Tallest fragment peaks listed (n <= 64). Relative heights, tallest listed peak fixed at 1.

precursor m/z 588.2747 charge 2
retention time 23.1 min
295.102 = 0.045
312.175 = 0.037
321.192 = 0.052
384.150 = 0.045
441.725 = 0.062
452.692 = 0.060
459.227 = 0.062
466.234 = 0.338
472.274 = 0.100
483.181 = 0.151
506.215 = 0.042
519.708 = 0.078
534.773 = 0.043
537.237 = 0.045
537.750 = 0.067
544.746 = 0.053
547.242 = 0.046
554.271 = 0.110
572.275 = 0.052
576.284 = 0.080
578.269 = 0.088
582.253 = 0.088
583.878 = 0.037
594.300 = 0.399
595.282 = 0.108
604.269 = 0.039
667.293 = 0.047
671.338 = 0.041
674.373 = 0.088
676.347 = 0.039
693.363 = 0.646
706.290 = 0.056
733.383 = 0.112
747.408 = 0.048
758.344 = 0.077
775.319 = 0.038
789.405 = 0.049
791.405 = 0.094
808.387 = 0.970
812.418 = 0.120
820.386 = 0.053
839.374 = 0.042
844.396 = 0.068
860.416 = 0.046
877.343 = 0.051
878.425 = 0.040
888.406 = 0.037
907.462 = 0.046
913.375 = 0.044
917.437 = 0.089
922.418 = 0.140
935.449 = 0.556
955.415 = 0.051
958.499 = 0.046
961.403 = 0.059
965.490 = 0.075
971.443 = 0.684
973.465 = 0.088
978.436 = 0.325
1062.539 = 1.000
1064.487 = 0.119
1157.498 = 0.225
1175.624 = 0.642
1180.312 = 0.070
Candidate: GFYDVQYAGR
Confidence: 0.99
Formula: C54H74N14O16
Theoretical neutral mass: 1174.5407 Da
Precursor mass error: -5.0 ppm
Matched intensity: 35%
Organism: Periconia digitata
Order taken from the database: G1-F2, Y7-R10
Ions assigned: 466.234 [y4], 594.300 [y5], 693.363 [y6], 808.387 [y7], 971.443 [y8], 483.181 [b4], 582.253 [b5], 676.347 [y6-NH3]

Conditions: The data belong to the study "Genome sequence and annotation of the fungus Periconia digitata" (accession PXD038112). The biological source of the sample is Periconia digitata. Conditions of this sample: strain: Y3 (CNCM I-4278); material: mycelium. Enzyme used for proteolysis: trypsin. Instrument: timsTOF Pro.